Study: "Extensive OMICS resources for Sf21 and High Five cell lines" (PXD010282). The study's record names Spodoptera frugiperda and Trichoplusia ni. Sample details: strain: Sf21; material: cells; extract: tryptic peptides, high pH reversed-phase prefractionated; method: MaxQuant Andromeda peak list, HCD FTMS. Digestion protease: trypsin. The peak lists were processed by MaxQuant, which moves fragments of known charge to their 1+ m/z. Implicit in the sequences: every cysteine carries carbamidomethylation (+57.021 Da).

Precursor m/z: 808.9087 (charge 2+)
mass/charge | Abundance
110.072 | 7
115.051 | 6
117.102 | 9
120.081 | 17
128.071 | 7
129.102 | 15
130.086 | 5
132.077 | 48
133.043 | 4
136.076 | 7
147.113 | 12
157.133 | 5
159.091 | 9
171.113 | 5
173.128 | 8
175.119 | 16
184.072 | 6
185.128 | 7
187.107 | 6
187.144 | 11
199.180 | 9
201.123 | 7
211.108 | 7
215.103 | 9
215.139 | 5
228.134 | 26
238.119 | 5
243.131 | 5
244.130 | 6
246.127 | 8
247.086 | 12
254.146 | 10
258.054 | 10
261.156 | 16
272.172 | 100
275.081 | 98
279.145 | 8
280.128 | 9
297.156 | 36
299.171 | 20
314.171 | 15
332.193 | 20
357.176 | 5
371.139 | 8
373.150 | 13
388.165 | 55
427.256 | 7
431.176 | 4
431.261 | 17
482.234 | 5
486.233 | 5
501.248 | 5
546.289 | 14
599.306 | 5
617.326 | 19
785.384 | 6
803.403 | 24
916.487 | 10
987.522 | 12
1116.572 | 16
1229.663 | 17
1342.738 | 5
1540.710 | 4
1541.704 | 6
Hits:
#1 NCIIEALWADVANK - 99%
Mods: only the fixed ones
Elemental formula: C71H113N19O22S
Calculated monoisotopic mass: 1615.8028 Da
Intensity explained: 53%
Cleavages seen: 12 of 13
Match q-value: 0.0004
Stretches of unproven order: N1-C2
Matched peaks:
275.081,b2+
388.165,b3+
803.403,y7+
332.193,y3+
617.326,y6+
1229.663,y11+
431.261,y4+
261.156,y2+
1116.572,y10+
129.102,y1-H2O+
314.171,int(IEA)
546.289,y5+
373.150,int(WAD)
987.522,y9+
247.086,a2+
147.113,y1+
916.487,y8+
258.054,b2-NH3+
159.091,immonium W
215.103,int(DV)
371.139,b3-NH3+
427.256,int(IIEA)
185.128,int(AL)
187.107,int(DV-CO)
244.130,y2-NH3+
357.176,int(ADVA)
130.086,y1-NH3+
501.248,b4+
157.133,int(AL-CO)
1342.738,y12+
171.113,int(VA)
486.233,int(LWAD)
133.043,immonium C(cam)